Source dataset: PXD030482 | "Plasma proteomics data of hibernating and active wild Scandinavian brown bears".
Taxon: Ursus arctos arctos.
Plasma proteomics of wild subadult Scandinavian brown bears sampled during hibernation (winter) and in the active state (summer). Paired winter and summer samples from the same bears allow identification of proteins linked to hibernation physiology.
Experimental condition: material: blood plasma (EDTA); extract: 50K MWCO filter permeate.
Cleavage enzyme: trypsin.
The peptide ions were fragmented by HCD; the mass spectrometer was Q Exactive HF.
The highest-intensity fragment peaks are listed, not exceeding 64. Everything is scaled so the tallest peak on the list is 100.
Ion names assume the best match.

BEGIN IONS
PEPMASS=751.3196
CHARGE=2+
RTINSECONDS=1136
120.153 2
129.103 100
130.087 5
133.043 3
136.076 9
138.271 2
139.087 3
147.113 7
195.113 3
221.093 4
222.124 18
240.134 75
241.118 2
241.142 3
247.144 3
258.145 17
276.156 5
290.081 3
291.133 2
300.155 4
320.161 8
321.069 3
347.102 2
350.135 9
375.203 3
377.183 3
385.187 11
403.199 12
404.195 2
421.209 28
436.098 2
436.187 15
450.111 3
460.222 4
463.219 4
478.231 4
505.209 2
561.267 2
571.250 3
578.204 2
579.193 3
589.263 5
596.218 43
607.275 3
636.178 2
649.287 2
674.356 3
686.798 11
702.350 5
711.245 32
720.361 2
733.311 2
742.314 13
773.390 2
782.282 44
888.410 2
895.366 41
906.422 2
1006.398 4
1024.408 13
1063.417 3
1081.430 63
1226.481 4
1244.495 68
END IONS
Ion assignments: 129.10 (y1-H2O), 130.09 (y1-NH3), 133.04 (imm C(cam)), 136.08 (imm Y), 147.11 (y1), 221.09 (int YG), 240.13 (b2-H2O), 241.12 (b2-NH3), 258.15 (b2), 276.16 (y2), 290.08 (int C(+57.02)E), 300.16 (int GEL), 321.07 (int C(+57.02)C(+57.02)), 347.10 (int ADC(+57.02)), 350.14 (int YGE), 403.20 (b3-H2O), 421.21 (b3), 436.10 (int DC(+57.02)C(+57.02)), 436.19 (y3), 450.11 (int C(+57.02)C(+57.02)E), 460.22 (b4-H2O), 463.22 (int YGEL), 478.23 (b4), 578.20 (y4-H2O), 579.19 (y4-NH3), 589.26 (b5-H2O), 596.22 (y4), 607.28 (b5), 686.80 (y11++), 702.35 (b6-H2O), 711.25 (y5), 720.36 (b6), 742.31 (precursor-H2O++), 773.39 (b7-H2O), 782.28 (y6), 888.41 (b8-H2O), 895.37 (y7), 906.42 (b8), 1006.40 (y8-H2O), 1024.41 (y8), 1063.42 (y9-H2O), 1081.43 (y9), 1226.48 (b10), 1244.50 (y10)
Suggested sequence: EKYGELADC(+57.02)C(+57.02)EK - firm, 99%
Modified residues: carbamidomethylation on C9 and carbamidomethylation on C10 | Formula: C61H96N16O24S2 | Monoisotopic mass: 1500.6225 Da | Mass error: +1.4 ppm | Matched intensity: 89% | Order not fixed by the main ion series: none